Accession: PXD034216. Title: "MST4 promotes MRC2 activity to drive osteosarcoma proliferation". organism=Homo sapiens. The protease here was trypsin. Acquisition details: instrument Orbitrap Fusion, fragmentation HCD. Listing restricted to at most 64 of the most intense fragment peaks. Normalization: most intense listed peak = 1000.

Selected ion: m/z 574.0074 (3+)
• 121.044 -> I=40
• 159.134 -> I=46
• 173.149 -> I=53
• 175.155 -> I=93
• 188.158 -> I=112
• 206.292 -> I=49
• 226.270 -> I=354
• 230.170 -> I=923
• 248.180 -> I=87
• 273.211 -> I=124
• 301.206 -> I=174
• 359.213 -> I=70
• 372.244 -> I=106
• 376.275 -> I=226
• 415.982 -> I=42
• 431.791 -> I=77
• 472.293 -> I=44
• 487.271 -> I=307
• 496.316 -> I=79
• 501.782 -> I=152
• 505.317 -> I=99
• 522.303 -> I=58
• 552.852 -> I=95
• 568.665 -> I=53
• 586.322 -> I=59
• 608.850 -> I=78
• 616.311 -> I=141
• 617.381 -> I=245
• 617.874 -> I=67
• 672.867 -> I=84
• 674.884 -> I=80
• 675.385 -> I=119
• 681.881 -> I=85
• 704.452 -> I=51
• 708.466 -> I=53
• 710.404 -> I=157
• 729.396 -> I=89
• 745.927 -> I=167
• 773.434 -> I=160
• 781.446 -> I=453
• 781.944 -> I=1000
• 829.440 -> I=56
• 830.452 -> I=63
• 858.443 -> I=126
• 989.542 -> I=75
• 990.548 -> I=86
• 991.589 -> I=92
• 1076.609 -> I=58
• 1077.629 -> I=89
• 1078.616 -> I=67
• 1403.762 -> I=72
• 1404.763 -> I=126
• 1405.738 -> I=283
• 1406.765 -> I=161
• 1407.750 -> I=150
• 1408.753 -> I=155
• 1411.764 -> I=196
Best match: (tmt)-AADEIEK(tmt)EK(tmt)
Chance of being right: 0.99
Mods: a TMT 6/10/11-plex tag on the N-terminus, a TMT 6/10/11-plex tag on K7 and a TMT 6/10/11-plex tag on K9; Calculated mass: 1719.0023 Da; Share of listed intensity explained: 39%; Bonds covered: 8 of 8; Protein match: Ubiquitin thioesterase otulin (OTULIN, Q96BN8); Location: 58-66; Observed mass: 1719.000 Da; Stretches of unproven order: none
Peak labels: {"230.170": "intact tag", "273.211": "a1", "301.206": "b1", "372.244": "b2", "376.275": "y1", "431.791": "y3++", "487.271": "b3", "496.316": "y4++", "505.317": "y2", "552.852": "y5++", "616.311": "b4", "617.381": "y6++", "672.867": "b8++", "674.884": "y7++", "675.385": "y7++ isotope", "710.404": "y8++", "729.396": "b5", "858.443": "b6"}